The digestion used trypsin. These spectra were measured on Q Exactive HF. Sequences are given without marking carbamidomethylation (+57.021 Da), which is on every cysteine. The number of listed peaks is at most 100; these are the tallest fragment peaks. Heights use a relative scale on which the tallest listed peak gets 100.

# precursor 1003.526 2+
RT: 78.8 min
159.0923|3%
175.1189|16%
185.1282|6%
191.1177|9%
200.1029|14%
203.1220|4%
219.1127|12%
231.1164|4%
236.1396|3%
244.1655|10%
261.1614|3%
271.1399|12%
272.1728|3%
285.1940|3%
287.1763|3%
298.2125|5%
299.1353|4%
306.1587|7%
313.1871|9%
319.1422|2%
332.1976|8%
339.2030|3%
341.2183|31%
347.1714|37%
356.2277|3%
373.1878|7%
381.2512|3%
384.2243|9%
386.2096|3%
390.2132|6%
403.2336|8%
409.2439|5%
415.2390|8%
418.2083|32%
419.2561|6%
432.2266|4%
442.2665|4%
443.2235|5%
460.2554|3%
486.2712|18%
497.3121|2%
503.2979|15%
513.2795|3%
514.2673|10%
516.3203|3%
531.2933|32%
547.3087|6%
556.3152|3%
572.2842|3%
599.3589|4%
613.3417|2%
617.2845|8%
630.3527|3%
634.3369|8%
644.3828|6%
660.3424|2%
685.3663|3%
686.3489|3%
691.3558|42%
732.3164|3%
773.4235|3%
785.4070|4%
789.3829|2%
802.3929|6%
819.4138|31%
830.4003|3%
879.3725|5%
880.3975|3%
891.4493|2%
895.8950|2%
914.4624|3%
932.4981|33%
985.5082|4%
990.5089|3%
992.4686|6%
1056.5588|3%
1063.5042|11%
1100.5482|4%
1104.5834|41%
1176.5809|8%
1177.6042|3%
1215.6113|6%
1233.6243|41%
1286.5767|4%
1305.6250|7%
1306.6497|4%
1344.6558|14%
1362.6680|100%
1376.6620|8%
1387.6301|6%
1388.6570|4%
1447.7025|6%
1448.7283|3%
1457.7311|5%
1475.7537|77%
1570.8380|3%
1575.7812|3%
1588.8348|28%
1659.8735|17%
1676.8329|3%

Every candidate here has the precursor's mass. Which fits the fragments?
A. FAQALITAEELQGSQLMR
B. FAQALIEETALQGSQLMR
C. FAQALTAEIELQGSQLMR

Option B: FAQALIEETALQGSQLMR. Matched ions (b and y): 16 for A, 18 for B and 14 for C.

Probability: 99%
Annotation: y1 = 175.1189, int AL = 185.1282, a2 = 191.1177, int AQ = 200.1029, b2 = 219.1127, int AQA = 271.1399, int ALI = 298.2125, y2 = 306.1587, int QAL = 313.1871, b3 = 347.1714, int QLM = 373.1878, int AQAL = 384.2243, a4 = 390.2132, b4 = 418.2083, a5 = 503.2979, b5-H2O = 513.2795, b5-NH3 = 514.2673, b5 = 531.2933, y5 = 634.3369, b6 = 644.3828, y6 = 691.3558, b7 = 773.4235, y7-NH3 = 802.3929, y7 = 819.4138, y8 = 932.4981, b9-H2O = 985.5082, y10 = 1104.5834, y11-H2O = 1215.6113, y11 = 1233.6243, y12-H2O = 1344.6558, y12 = 1362.6680, y13-H2O = 1457.7311, y13 = 1475.7537, y14-H2O = 1570.8380, y14 = 1588.8348, y15 = 1659.8735
Probably mixed in: MVVTGAAAEIALFDACNPR, charge 2, m/z 1003.49; its peaks: b2 = 231.1164, y2 = 272.1728, y5 = 617.2845, y7 = 879.3725, y8 = 992.4686, y9 = 1063.5042, y10 = 1176.5809, y11 = 1305.6250, y12 = 1376.6620, y13 = 1447.7025